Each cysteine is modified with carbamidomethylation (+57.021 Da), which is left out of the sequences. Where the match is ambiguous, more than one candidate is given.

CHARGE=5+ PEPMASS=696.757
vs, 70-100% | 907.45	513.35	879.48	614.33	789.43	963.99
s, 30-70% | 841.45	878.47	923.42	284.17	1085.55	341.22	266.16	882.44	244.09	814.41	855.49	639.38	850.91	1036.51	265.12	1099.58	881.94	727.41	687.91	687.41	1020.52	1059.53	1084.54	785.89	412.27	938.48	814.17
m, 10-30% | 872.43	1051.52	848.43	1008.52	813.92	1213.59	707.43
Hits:
#1 NLIDEGHAATQLVNQLHDAIIENENLSDKHK (confidence 90%)
Mods: none
Elemental formula: C148H239N45O52
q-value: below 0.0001
Organism: Mus musculus
Order not fixed by the main ion series: N1-I3, D4-V13, N14-Q15, H17-I21, N23-E24, S27-D28, H30-K31
Annotated peaks:
  614.33 y5
  841.45 y7
  284.17 y2
  341.22 b3
  266.16 y2-H2O
  882.44 y15++ iso1
  881.94 y15++
  727.41 y6
  1059.53 y18++
  1084.54 y9
  412.27 y3
  938.48 y16++
  1213.59 y10

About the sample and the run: The sample was obtained from Mus musculus. The sample: genotype: wild type. Digested with trypsin. Spectra were acquired by HCD fragmentation.